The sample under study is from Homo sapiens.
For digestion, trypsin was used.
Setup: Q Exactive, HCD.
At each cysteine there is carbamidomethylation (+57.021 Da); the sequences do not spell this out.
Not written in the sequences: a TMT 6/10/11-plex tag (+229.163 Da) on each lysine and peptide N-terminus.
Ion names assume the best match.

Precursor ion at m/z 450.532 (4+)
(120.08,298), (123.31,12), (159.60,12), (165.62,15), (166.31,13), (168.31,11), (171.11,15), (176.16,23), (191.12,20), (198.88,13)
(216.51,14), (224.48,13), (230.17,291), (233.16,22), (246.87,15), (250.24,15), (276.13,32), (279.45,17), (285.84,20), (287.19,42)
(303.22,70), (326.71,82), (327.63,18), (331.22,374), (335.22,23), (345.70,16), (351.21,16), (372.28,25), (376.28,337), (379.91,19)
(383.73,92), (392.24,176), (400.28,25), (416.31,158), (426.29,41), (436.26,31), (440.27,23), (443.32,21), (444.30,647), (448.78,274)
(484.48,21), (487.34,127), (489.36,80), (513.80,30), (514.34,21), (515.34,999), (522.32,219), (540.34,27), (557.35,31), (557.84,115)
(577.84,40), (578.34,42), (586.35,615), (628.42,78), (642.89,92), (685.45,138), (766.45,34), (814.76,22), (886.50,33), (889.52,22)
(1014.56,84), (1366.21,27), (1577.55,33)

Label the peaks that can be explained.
[(120.08, "imm(F)"), (171.11, "LG internal"), (230.17, "intact tag"), (276.13, "GAF internal"), (303.22, "a1"), (326.71, "y3-NH3²⁺"), (331.22, "b1"), (335.22, "y3²⁺"), (376.28, "y1"), (383.73, "y4-NH3²⁺"), (392.24, "y4²⁺"), (416.31, "a2"), (426.29, "b2-H2O"), (440.27, "y5-NH3²⁺"), (444.30, "b2"), (448.78, "y5²⁺"), (487.34, "a3"), (513.80, "y6-NH3²⁺"), (515.34, "b3"), (522.32, "y6²⁺"), (557.84, "y7²⁺"), (577.84, "y8-NH3²⁺"), (578.34, "y8-NH3²⁺ iso1"), (586.35, "y8²⁺"), (628.42, "b4"), (642.89, "y9²⁺"), (685.45, "b5"), (766.45, "y4-NH3")]

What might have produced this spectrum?
TLALGAFLNHRK - high, 99%

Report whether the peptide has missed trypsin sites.
After R11; 1 in total.

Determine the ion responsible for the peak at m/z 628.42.
The peak at m/z 628.42 is assigned to b4, which represents the first 4 residues (TLAL), charge 1+.

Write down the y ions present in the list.
y1, y3, y4, y5, y6, y7, y8 and y9.